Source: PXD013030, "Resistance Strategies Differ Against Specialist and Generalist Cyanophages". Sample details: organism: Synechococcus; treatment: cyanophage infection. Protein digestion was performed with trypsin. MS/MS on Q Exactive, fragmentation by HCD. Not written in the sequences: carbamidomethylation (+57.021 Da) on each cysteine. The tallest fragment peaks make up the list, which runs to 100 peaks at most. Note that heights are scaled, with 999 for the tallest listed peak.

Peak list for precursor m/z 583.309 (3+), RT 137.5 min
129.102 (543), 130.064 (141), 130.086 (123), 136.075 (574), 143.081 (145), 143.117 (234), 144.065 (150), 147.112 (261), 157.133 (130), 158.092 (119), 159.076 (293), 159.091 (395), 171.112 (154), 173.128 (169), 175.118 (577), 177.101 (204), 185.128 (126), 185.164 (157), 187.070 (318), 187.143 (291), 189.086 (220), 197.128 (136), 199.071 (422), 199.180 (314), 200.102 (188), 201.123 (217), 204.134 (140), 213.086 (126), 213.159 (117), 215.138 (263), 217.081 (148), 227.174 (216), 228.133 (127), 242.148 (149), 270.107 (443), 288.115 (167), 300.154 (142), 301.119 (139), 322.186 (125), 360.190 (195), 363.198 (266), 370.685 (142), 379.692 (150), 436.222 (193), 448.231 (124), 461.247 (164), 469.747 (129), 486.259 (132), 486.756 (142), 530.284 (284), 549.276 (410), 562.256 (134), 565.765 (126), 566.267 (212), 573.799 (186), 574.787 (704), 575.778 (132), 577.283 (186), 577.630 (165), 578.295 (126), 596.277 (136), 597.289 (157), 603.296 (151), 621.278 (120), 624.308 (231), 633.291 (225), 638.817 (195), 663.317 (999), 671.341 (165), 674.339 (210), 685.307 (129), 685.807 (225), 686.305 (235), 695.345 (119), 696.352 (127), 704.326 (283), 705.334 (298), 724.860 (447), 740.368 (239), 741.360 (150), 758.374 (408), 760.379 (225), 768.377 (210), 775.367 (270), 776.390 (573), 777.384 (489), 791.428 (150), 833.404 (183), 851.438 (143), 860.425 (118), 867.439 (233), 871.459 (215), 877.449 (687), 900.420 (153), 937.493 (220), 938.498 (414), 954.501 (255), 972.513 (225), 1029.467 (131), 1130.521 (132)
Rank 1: KSVGNANSLTINWTSR
Confidence: confident, 99%
PTMs: none
Explained intensity: 26%
Order not shown by the fragments: K1-N5, A6-N7, T14-S15
Fragment matches:
- 663.317: y5
- 877.449: y7
- 175.118: y1
- 549.276: y4
- 758.374: b8
- 159.091: immonium W
- 530.284: y9-H2O^2
- 363.198: y3
- 954.501: b10-H2O
- 740.368: b8-H2O
- 972.513: b10
- 871.459: b9
- 577.630: parent-NH3^3
- 671.341: b7
- 379.692: b8^2
- 370.685: b8-H2O^2
- 486.756: b10^2
- 486.259: b5
- 158.092: y1-NH3
- 860.425: y7-NH3